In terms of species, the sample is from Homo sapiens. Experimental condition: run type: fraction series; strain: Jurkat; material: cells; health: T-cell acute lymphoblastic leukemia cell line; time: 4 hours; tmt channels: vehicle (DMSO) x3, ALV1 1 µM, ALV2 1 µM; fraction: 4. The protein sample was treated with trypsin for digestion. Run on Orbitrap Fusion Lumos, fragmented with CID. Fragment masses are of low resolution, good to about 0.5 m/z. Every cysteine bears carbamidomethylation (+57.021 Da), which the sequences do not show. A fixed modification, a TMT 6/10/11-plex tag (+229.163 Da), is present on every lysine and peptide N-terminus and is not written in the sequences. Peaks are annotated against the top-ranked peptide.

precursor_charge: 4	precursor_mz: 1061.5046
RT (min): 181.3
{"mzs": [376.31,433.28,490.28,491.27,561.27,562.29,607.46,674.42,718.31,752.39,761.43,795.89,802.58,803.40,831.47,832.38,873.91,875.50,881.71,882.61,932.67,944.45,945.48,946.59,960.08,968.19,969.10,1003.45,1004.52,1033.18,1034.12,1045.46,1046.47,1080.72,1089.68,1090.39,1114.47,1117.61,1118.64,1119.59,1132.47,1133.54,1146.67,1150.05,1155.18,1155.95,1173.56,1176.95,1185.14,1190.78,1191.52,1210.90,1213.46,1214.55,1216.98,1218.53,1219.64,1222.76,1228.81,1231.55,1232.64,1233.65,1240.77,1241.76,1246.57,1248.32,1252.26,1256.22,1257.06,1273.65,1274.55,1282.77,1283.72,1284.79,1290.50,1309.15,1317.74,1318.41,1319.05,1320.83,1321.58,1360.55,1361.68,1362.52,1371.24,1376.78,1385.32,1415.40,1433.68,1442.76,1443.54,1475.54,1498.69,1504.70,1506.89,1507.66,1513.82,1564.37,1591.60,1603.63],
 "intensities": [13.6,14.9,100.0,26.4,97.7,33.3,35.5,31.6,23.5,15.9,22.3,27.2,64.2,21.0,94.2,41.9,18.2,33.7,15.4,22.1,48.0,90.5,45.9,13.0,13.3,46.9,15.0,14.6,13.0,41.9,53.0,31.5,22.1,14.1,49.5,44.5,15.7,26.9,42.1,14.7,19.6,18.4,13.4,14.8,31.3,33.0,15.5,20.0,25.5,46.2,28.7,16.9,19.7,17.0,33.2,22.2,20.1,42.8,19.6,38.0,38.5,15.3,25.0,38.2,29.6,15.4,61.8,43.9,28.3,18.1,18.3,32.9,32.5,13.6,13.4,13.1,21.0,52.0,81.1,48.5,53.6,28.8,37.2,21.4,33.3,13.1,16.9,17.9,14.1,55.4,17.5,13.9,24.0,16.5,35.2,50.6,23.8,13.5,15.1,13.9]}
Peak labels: 376.31 [y1 +K] | 433.28 [y2 +G] | 490.28 [y3 +G] | 561.27 [y4 +A] | 674.42 [y5 +L] | 761.43 [y6 +S] | 875.50 [y7 +N] | 1003.45 [y8 +Q] | 1117.61 [y9 +N] | 1218.53 [y10 +T] | 752.39 [y13^2 +GDI] | 795.89 [y14^2 +S] | 932.67 [y17^2 +TTA] | 968.19 [y18^2 +A] | 1090.39 [y20^2 +LM] | 1118.64 [y21^2 +G] | 1256.22 [y23^2 +CD] | 1320.83 [y24^2 +E] | 1385.32 [y25^2 +E] | 1506.89 [y27^2 +EN] | 718.31 [b4] | 944.45 [b6 +II] | 1045.46 [b7 +T] | 1132.47 [b8 +S] | 1231.55 [b9 +V] | 1360.55 [b10 +E] | 1603.63 [b12 +NE] | 1155.18 [b18^2] | 1190.78 [b19^2 +A] | 1114.47 [b8-18] | 1282.77 [b21-18^2] | 1361.68 [b23-18^2] | 831.47 [b5 or y15^2] | 491.27 [y3+i] | 562.29 [y4+i] | 945.48 [b6+i] | 1046.47 [b7+i] | 1219.64 [y10+i]
ID: EDEDIITSVENEECDGLMATTASGDITNQNSLAGGK
Est. probability: 99%
Modifications: only the fixed ones | Calculated mass: 4241.9834 Da | Precursor error: +1.4 ppm | Intensity explained: 46% | Bond coverage: 25 of 35 | Protein's organism: Homo sapiens | Order not fixed by the main ion series: E1-D4, C14-D15, L17-M18, T20-A22, G24-I26